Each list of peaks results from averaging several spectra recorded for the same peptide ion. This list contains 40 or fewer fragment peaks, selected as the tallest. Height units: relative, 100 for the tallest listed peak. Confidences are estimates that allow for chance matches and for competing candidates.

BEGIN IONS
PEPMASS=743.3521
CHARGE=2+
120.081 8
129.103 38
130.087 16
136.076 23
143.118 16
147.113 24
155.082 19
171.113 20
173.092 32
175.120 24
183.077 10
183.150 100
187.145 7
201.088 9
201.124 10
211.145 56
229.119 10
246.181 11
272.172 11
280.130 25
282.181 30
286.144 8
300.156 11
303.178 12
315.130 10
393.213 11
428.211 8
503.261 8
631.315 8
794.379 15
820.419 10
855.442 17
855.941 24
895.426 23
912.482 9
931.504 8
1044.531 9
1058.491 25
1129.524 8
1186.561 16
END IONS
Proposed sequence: ADLGAYTYQAEQR
Estimated confidence: 99%
Other possibilities: none in contention
Modifications: none; Calculated mass: 1484.6896 Da; Explained intensity: 26%; Protein's organism: Escherichia coli
Fragment assignments: 1058.491 y8; 175.120 y1; 895.426 y7; 136.076 immonium Y; 1186.561 y10; 794.379 y6; 303.178 y2; 300.156 b3; 1129.524 y9; 503.261 y4; 631.315 y5; 428.211 b5; 286.144 int. DLG

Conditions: In terms of species, the sample is from Escherichia coli. Dissociation method: HCD.